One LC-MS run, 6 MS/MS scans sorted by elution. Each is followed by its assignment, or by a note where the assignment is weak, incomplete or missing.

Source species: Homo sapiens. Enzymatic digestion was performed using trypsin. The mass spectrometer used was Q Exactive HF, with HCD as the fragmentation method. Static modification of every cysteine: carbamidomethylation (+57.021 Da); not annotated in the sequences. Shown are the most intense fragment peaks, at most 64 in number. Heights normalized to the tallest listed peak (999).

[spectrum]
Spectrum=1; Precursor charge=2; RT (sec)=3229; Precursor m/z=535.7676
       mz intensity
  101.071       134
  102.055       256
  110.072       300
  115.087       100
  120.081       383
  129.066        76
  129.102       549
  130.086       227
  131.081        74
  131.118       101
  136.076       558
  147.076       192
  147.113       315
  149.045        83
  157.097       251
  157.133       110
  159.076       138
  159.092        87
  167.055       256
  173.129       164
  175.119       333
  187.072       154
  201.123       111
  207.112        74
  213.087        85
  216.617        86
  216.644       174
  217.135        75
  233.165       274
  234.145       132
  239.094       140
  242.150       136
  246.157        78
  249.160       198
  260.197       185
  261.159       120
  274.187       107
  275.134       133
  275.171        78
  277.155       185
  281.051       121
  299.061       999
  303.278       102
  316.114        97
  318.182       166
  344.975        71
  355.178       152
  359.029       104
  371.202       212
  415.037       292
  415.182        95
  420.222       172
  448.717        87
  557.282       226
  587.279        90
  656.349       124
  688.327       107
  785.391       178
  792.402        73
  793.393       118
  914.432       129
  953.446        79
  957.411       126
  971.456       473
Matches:
  VGEEVWHSK (prob. 0.99)
Peak identities: 102.06 [imm(E)], 110.07 [imm(H)], 129.10 [a2], 130.09 [y1-NH3], 147.11 [y1], 157.10 [b2], 159.09 [imm(W)], 234.15 [y2], 316.11 [int. GEE], 371.20 [y3], 415.18 [b4], 448.72 [y7-H2O++], 557.28 [y4], 656.35 [y5], 785.39 [y6], 914.43 [y7], 953.45 [y8-H2O], 971.46 [y8]

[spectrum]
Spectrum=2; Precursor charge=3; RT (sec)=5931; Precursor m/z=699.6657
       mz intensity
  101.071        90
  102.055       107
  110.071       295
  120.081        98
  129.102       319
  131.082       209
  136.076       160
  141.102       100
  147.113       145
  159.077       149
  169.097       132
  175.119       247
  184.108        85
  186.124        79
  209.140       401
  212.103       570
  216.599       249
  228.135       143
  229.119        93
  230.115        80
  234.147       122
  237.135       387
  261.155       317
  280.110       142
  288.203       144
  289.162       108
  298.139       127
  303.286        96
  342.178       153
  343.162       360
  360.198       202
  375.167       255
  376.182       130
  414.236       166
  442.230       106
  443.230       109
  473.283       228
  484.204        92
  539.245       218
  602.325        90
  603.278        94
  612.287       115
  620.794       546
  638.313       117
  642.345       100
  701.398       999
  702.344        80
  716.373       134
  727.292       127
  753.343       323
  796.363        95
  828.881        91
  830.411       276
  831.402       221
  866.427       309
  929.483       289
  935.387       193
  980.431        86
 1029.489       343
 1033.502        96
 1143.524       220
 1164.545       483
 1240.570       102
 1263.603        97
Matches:
  INN[Deamidated]VPAEGENEVNNELANR (prob. 0.60)
  IN[Deamidated]NVPAEGENEVNNELANR (prob. 0.30)
  INNVPAEGEN[Deamidated]EVNNELANR (prob. 0.05)
Positional isomers that this scan does not fully resolve.
Peak identities (best match): 102.06 [imm(E)], 175.12 [y1], 228.14 [b2], 289.16 [y2], 343.16 [b3], 360.20 [y3], 414.24 [a4], 442.23 [b4], 473.28 [y4], 602.33 [y5], 716.37 [y6], 830.41 [y7], 929.48 [y8]

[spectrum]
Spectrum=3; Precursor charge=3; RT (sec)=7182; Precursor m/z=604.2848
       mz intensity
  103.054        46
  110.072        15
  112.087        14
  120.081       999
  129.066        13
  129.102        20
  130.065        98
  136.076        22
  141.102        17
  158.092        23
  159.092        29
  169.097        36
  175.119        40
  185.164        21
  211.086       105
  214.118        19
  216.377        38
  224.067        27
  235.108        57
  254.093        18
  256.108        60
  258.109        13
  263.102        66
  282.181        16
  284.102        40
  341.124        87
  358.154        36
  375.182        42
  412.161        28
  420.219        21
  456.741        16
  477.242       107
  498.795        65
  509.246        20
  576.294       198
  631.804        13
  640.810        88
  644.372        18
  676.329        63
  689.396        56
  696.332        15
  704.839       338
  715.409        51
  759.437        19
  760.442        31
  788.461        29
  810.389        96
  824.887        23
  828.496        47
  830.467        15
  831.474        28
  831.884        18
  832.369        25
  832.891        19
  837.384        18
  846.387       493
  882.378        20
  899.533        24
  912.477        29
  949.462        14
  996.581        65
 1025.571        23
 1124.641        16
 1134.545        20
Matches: no peptide assigned

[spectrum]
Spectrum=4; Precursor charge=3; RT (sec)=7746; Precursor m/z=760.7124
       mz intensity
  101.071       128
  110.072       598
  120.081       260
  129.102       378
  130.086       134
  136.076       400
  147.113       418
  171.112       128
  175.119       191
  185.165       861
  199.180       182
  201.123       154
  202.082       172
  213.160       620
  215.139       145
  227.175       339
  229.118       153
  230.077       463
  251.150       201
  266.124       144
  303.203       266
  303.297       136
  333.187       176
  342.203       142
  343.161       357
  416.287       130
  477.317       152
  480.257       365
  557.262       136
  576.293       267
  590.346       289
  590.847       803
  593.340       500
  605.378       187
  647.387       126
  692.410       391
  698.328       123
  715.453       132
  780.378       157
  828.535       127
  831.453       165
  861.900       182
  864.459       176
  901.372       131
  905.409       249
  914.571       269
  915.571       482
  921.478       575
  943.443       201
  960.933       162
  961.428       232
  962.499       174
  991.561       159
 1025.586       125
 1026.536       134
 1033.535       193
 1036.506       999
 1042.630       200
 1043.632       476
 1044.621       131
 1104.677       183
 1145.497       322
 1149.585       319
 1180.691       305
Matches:
  IVEMKDENATLDGGDVLFTGR (prob. 0.99)
Peak identities: 120.08 [imm(F)], 175.12 [y1], 185.17 [a2], 213.16 [b2], 230.08 [int. DGG], 333.19 [y3], 342.20 [b3], 343.16 [int. LDGG], 480.26 [y4], 557.26 [b10-H2O++], 593.34 [y5], 692.41 [y6], 864.46 [y8], 921.48 [y9], 1036.51 [y10], 1149.59 [y11]

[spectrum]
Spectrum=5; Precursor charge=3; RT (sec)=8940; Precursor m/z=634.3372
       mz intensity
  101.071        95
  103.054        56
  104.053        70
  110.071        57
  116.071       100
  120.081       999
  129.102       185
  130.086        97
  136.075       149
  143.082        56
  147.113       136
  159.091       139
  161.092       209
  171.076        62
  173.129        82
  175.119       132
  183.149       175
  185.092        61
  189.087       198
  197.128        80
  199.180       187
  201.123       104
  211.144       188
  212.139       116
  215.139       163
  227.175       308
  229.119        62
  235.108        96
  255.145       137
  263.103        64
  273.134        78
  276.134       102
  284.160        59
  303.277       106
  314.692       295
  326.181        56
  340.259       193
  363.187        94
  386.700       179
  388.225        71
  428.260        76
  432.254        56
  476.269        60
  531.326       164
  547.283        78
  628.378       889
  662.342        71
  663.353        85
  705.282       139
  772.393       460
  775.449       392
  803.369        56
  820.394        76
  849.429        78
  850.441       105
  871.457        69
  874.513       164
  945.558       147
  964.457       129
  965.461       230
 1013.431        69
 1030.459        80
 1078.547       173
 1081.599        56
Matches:
  NWSYLGVPIVPQSQQGK (prob. 0.85)
  something unlisted (prob. 0.15)
Peak identities: 101.07 [imm(Q)], 129.10 [y1-H2O], 130.09 [y1-NH3], 136.08 [imm(Y)], 147.11 [y1], 159.09 [imm(W)], 273.13 [a2], 386.70 [y7++], 547.28 [y5], 772.39 [y7], 803.37 [b7-NH3], 820.39 [b7], 871.46 [y8], 1081.60 [y10]

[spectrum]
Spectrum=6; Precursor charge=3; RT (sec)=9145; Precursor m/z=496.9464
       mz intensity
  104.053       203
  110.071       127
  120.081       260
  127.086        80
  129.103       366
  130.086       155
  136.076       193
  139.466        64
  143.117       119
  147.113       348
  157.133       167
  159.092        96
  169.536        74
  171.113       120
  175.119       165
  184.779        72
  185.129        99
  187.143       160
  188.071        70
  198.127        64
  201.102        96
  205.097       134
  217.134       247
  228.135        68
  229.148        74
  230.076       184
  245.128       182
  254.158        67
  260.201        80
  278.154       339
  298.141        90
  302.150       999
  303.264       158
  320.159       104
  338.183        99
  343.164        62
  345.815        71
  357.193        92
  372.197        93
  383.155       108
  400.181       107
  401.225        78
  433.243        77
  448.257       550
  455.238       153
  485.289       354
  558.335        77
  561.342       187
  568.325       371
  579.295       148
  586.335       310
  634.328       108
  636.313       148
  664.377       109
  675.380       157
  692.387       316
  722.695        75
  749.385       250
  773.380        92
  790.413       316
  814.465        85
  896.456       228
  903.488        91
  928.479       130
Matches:
  KGWLTIN[Deamidated]NIGIMK (prob. 0.85)
  KGWLTINN[Deamidated]IGIMK (prob. 0.15)
Positional isomers that this scan does not fully resolve.
Peak identities (best match): 104.05 [imm(M)], 129.10 [y1-H2O], 130.09 [y1-NH3], 147.11 [y1], 159.09 [imm(W)], 278.15 [y2], 302.15 [int. GIM], 357.19 [int. GWL], 372.20 [b3], 400.18 [int. N[Deamidated]NIG], 448.26 [y4], 485.29 [b4], 558.34 [a5], 561.34 [y5], 568.33 [b5-H2O], 586.34 [b5], 675.38 [y6], 773.38 [y7-NH3], 790.41 [y7], 903.49 [y8], 928.48 [b8]